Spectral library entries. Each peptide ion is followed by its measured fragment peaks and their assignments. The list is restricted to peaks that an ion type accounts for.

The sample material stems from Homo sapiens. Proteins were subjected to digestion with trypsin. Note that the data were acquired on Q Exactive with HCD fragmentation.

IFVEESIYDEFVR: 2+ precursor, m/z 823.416
* (136.076,67) (immonium Y)
* (173.129,44) (int(SI-CO))
* (175.119,224) (y1+)
* (201.124,143) (int(SI))
* (219.150,162) (int(FV-CO))
* (229.119,196) (int(VE))
* (233.165,920) (a2+)
* (247.144,119) (int(FV))
* (259.092,58) (int(EE))
* (261.160,1000) (b2+)
* (274.188,47) (y2+)
* (358.160,86) (int(VEE))
* (360.228,118) (b3+)
* (376.187,79) (int(FVE))
* (421.256,101) (y3+)
* (489.272,46) (b4+)
* (505.230,46) (int(FVEE))
* (550.299,298) (y4+)
* (665.325,171) (y5+)
* (828.389,553) (y6+)
* (941.473,254) (y7+)
* (1028.505,581) (y8+)
* (1139.537,77) (y9-H2O+)
* (1157.548,484) (y9+)
* (1268.582,98) (y10-H2O+)
* (1286.592,689) (y10+)
* (1385.660,616) (y11+)
* (1532.727,79) (y12+)
Est. probability: 99%

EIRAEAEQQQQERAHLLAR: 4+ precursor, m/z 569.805
* (175.119,249) (y1+)
* (201.087,122) (int(AE))
* (215.139,184) (a2+)
* (272.124,1000) (int(AEA))
* (359.241,136) (y3+)
* (452.264,97) (b4-H2O+)
* (472.324,160) (y4+)
* (483.287,94) (y8++)
* (547.317,328) (y9++)
* (581.306,199) (b5-H2O+)
* (599.315,214) (b5+)
* (602.834,162) (y10-NH3++)
* (611.346,446) (y10++)
* (652.342,177) (b6-H2O+)
* (666.862,253) (y11-NH3++)
* (670.354,298) (b6+)
* (675.375,463) (y11++)
* (730.892,192) (y12-NH3++)
* (739.406,163) (y12++)
* (781.389,104) (b7-H2O+)
* (799.394,420) (b7+)
* (927.457,135) (b8+)
Est. probability: 99%

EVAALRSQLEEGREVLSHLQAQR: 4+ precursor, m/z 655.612
* (175.119,220) (y1+)
* (201.124,587) (a2+)
* (229.119,123) (b2+)
* (374.215,126) (y3+)
* (376.711,106) (y6++)
* (502.275,377) (y4+)
* (615.360,278) (y5+)
* (651.104,637) (precursor-H2O++++)
* (651.354,1000) (precursor-NH3++++)
* (697.379,83) (y12++)
* (749.397,101) (b20+++)
* (750.404,113) (y19+++)
* (774.092,150) (y20+++)
* (797.769,770) (y21+++)
* (825.423,77) (b15-H2O++)
* (826.436,86) (y14++)
* (830.789,72) (y22+++)
* (925.495,209) (b17-H2O++)
* (934.497,241) (b17++)
* (994.027,79) (b18-H2O++)
* (1003.025,105) (b18++)
Est. probability: 99%

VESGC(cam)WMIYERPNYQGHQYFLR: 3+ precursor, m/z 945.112
* (133.043,270) (immonium C(cam))
* (136.076,158) (immonium Y)
* (159.092,215) (immonium W)
* (175.119,380) (y1+)
* (201.123,936) (a2+)
* (229.119,726) (b2+)
* (305.092,325) (int(SGC(cam)))
* (316.152,114) (b3+)
* (491.170,74) (int(SGC(cam)W))
* (598.335,70) (y4+)
* (711.846,71) (y11++)
* (726.388,69) (y5+)
* (789.901,327) (y12++)
* (854.422,236) (y13++)
* (920.476,148) (y7+)
* (927.437,116) (y14-NH3++)
* (935.953,996) (y14++)
* (983.986,71) (y15-NH3++)
* (984.485,95) (y15-NH3++ isotope)
* (992.496,839) (y15++)
* (1048.531,69) (y8+)
* (1049.510,138) (y16-NH3++)
* (1058.017,974) (y16++)
* (1151.055,773) (y17++)
* (1231.079,277) (y18++)
* (1259.589,320) (y19++)
* (1294.585,89) (y20-NH3++)
* (1303.107,1000) (y20++)
* (1358.613,100) (y21-H2O++)
* (1367.627,216) (y21++)
* (1422.693,254) (y11+)
Est. probability: 99%